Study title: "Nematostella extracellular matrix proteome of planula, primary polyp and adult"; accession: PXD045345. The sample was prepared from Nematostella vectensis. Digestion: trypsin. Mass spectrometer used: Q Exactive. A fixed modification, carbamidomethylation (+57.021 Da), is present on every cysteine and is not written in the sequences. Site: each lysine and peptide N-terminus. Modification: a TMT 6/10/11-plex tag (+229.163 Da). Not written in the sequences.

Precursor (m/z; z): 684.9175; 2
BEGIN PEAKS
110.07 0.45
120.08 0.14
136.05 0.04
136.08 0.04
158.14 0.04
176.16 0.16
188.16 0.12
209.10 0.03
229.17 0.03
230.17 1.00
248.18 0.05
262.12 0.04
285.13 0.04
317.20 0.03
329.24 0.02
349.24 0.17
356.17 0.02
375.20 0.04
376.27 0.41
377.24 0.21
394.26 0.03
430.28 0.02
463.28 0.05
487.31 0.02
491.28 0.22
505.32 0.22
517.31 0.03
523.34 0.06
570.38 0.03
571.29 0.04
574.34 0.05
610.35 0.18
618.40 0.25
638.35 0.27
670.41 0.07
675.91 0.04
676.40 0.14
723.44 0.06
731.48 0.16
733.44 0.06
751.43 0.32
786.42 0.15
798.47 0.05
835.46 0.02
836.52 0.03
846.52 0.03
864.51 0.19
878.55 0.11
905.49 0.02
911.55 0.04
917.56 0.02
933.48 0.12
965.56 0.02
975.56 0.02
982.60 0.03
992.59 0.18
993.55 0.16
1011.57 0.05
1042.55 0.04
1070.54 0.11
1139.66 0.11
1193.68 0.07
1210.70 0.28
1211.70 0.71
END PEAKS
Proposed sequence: FNFLLEK [secure, 99%]
PTMs: only the fixed ones; Monoisotopic mass: 1367.8219 Da; Precursor mass error: -1.0 ppm; Share of listed intensity explained: 58%; Bonds covered: 6 of 6; Source protein: Uncharacterized protein (NEMVEDRAFT_v1g226879, A7S667); Residues: 58-64; Protein's organism: Nematostella vectensis; Observed mass: 1367.820 Da; Residues whose order the peaks leave open: none
Annotation:
BEGIN PEAKS
110.07 0.45 "unknown"
120.08 0.14 "imm. F"
136.05 0.04 "unknown"
136.08 0.04 "unknown"
158.14 0.04 "unknown"
176.16 0.16 "unknown"
188.16 0.12 "unknown"
209.10 0.03 "unknown"
229.17 0.03 "unknown"
230.17 1.00 "cleaved tag"
248.18 0.05 "unknown"
262.12 0.04 "internal NF"
285.13 0.04 "unknown"
317.20 0.03 "unknown"
329.24 0.02 "unknown"
349.24 0.17 "a1"
356.17 0.02 "unknown"
375.20 0.04 "internal NFL"
376.27 0.41 "y1"
377.24 0.21 "b1"
394.26 0.03 "unknown"
430.28 0.02 "unknown"
463.28 0.05 "a2"
487.31 0.02 "y2-H2O"
491.28 0.22 "b2"
505.32 0.22 "y2"
517.31 0.03 "unknown"
523.34 0.06 "unknown"
570.38 0.03 "unknown"
571.29 0.04 "unknown"
574.34 0.05 "unknown"
610.35 0.18 "a3"
618.40 0.25 "y3"
638.35 0.27 "b3"
670.41 0.07 "unknown"
675.91 0.04 "precursor-H2O^2"
676.40 0.14 "precursor-NH3^2"
723.44 0.06 "a4"
731.48 0.16 "y4"
733.44 0.06 "unknown"
751.43 0.32 "b4"
786.42 0.15 "unknown"
798.47 0.05 "unknown"
835.46 0.02 "unknown"
836.52 0.03 "a5"
846.52 0.03 "unknown"
864.51 0.19 "b5"
878.55 0.11 "y5"
905.49 0.02 "unknown"
911.55 0.04 "unknown"
917.56 0.02 "unknown"
933.48 0.12 "unknown"
965.56 0.02 "a6"
975.56 0.02 "unknown"
982.60 0.03 "unknown"
992.59 0.18 "y6"
993.55 0.16 "b6"
1011.57 0.05 "unknown"
1042.55 0.04 "unknown"
1070.54 0.11 "unknown"
1139.66 0.11 "unknown"
1193.68 0.07 "unknown"
1210.70 0.28 "unknown"
1211.70 0.71 "unknown"
END PEAKS